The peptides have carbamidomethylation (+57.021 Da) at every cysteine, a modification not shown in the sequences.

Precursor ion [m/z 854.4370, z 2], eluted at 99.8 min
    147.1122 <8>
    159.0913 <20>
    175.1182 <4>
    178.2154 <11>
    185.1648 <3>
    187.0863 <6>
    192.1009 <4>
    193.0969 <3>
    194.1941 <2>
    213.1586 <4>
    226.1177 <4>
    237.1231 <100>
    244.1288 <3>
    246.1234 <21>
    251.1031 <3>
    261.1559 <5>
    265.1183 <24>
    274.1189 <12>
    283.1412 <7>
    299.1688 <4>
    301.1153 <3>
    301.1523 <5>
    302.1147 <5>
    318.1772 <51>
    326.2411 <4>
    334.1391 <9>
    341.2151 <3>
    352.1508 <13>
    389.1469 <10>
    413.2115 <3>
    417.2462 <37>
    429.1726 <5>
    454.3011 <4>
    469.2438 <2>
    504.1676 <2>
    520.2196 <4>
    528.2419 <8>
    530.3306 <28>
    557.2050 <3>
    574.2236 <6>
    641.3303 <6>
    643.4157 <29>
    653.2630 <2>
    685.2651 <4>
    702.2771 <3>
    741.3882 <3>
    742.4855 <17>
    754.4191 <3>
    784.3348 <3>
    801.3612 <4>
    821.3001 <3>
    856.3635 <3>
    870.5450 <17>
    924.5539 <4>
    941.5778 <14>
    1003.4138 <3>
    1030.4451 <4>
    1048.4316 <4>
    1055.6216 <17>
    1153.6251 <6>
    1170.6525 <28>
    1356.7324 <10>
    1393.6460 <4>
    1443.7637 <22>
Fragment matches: y1 +K (147.1122); y2 +N (261.1559); y3 +G (318.1772); y4 +V (417.2462); y5 +L (530.3306); y6 +I (643.4157); y7 +V (742.4855); y8 +Q (870.5450); y9 +A (941.5778); y10 +N (1055.6216); y11 +D (1170.6525); y12 +W (1356.7324); y13 +S (1443.7637); b2 +TY (265.1183); b3 +S (352.1508); b5 +WD (653.2630); y2-17 (244.1288); y3-17 (301.1523); y9-17 (924.5539); y11-17 (1153.6251); b3-18 (334.1391); b4-18 (520.2196); b9-17 (1048.4316); a2 (237.1231); int. VI-28 (185.1648); int. VI (213.1586); int. SW-28 (246.1234); int. YS (251.1031); int. SW (274.1189); int. DNA (301.1153); int. WD (302.1147); int. SWD (389.1469); int. DNAQ (429.1726); int. QVIL (454.3011); immonium W (159.0913)
Interpretation: TYSWDNAQVILVGNK [50%] or TYSWDNAQVLLVGNK [50%]
The sequence fits with Ile and with Leu.
Neutral mass: 1706.859 Da

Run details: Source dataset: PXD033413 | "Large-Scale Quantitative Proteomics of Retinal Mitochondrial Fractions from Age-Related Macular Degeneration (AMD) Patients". Taxonomy: Homo sapiens. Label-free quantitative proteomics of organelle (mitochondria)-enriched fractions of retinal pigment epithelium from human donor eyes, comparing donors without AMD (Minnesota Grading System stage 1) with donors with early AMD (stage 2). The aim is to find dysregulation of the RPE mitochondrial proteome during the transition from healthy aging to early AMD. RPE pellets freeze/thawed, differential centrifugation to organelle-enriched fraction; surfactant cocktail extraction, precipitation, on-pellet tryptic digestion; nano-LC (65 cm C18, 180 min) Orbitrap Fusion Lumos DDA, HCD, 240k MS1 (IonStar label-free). Sample details: material: retinal pigment epithelium, organelle-enriched fraction; clinical group: no AMD (Minnesota Grading System stage 1). Enzyme used for proteolysis: trypsin. Recorded on Orbitrap Fusion Lumos.